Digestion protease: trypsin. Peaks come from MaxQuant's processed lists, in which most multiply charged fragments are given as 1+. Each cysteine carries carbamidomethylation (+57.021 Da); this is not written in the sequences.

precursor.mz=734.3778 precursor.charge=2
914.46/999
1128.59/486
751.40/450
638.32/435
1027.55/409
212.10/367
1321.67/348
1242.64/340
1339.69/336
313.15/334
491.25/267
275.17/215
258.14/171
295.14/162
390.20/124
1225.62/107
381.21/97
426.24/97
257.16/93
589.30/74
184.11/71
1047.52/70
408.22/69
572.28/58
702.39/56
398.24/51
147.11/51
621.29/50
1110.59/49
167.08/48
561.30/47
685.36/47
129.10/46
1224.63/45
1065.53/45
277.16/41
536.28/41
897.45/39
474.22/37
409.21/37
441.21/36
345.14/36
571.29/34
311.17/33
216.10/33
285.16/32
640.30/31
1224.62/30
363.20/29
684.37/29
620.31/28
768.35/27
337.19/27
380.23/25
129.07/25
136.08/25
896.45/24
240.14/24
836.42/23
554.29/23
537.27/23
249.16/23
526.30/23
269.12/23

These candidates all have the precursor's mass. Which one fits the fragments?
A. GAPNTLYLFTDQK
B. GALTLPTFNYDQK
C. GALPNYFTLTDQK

A fits best. Tally of matched b and y ions: 14 for A, 5 for B and 6 for C.

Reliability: 0.99
Annotation: 147.11 [y_1]; 275.17 [y_2]; 390.20 [y_3]; 491.25 [y_4]; 638.32 [y_5]; 751.40 [y_6]; 914.46 [y_7]; 1027.55 [y_8]; 1128.59 [y_9]; 1242.64 [y_10]; 1339.69 [y_11]; 129.07 [b_2]; 441.21 [b_5]; 554.29 [b_6]; 129.10 [y_1-H2O]; 257.16 [y_2-H2O]; 258.14 [y_2-NH3]; 474.22 [y_4-NH3]; 620.31 [y_5-H2O]; 621.29 [y_5-NH3]; 896.45 [y_7-H2O]; 1110.59 [y_9-H2O]; 1224.62 [y_10-H2O]; 1225.62 [y_10-NH3]; 1321.67 [y_11-H2O]; 536.28 [b_6-H2O]; 537.27 [b_6-NH3]; 526.30 [a_6]; 184.11 [int. PN-CO]; 212.10 [int. PN]; 216.10 [int. NT]; 249.16 [int. LY-CO]; 277.16 [int. LY]; 295.14 [int. PNT-H2O]; 313.15 [int. PNT]; 345.14 [int. TDQ]; 426.24 [int. PNTL]; 589.30 [int. PNTLY]; 702.39 [int. PNTLYL]; 136.08 [imm Y]